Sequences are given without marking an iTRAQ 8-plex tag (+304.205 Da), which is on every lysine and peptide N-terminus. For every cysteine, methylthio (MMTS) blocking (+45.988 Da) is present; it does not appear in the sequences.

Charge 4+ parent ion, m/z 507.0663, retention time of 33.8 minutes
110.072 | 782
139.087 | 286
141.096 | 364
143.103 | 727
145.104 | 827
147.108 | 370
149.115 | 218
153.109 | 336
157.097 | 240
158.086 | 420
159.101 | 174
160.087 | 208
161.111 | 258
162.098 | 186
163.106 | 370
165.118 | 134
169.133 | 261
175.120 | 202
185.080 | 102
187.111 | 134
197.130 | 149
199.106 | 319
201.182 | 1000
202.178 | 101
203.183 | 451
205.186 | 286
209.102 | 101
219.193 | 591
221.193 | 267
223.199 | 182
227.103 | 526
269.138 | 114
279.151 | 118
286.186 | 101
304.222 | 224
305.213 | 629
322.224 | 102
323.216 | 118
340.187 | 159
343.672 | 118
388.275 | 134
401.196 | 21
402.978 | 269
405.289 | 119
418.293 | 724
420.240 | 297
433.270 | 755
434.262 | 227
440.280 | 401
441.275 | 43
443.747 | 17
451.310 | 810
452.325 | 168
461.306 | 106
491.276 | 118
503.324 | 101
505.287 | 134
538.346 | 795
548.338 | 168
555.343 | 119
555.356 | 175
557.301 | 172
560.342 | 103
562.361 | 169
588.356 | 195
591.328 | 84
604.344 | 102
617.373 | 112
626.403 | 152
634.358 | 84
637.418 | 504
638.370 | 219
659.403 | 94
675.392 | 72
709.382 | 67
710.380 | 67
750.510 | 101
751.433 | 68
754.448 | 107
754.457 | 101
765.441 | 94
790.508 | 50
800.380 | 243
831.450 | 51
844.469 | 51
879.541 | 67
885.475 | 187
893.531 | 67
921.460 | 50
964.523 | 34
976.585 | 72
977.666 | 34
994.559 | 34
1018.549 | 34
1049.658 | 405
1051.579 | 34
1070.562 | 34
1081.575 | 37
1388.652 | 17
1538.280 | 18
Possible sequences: {"QPSKPEIVSK": 0.99}
Mods: only the fixed ones
Elemental formula: C70[13C]21H157N22[15N]3O25
Monoisotopic mass: 2024.2398 Da
Error: -1.8 ppm
Explained intensity: 21%
Bonds covered: 7 of 9
Protein match: CD166 antigen (ALCAM, Q13740)
Position in protein: 133-142
Taxon: Homo sapiens
Residues the ladder does not order: P2-K4
Fragment assignments: y1 (451.310), y2 (538.346), b1 (433.270), whole tag (305.213), y3 (637.418), b4 (1049.658), y5++ (440.280), b6++ (638.370), y4 (750.510), y6 (976.585), y5 (879.541)

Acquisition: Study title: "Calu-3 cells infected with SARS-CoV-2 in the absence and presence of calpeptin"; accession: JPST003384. The biological source of the sample is Homo sapiens. Sample details: strain: Calu-3; material: cells. Digestion protease: trypsin. These spectra were measured on TripleTOF 5600.